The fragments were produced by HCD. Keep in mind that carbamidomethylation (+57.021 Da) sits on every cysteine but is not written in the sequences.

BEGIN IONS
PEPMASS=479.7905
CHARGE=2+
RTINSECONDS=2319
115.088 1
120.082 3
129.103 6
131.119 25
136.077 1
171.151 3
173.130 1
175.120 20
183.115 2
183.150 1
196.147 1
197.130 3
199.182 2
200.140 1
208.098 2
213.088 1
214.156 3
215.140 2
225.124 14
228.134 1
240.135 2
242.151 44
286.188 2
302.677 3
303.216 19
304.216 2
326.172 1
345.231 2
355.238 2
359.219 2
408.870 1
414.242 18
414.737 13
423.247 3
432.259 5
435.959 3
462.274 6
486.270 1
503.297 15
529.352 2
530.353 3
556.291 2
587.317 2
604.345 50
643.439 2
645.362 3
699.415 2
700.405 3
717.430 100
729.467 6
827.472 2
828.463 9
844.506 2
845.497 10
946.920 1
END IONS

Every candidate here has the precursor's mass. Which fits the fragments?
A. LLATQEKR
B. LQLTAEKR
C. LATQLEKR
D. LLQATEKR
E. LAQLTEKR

Choice B (LQLTAEKR). Looking at matched b and y ions, we get 5 for A, 12 for B, 6 for C, 8 for D and 5 for E.

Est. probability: 0.99
Fragment ions: y6 at 717.430 | y5 at 604.345 | b2 at 242.151 | y1 at 175.120 | y2 at 303.216 | y4 at 503.297 | b2-NH3 at 225.124 | y7-NH3²⁺ at 414.737 | y7 at 845.497 | y7-NH3 at 828.463 | y3 at 432.259 | a2 at 214.156 | y7²⁺ at 423.247 | y6-NH3 at 700.405 | internal-LT-H2O at 197.130 | y5²⁺ at 302.677 | y6²⁺ at 359.219 | y7-H2O at 827.472 | b3 at 355.238 | internal-LT at 215.140 | y2-NH3 at 286.188 | y6-H2O at 699.415 | y5-NH3 at 587.317 | y4-NH3 at 486.270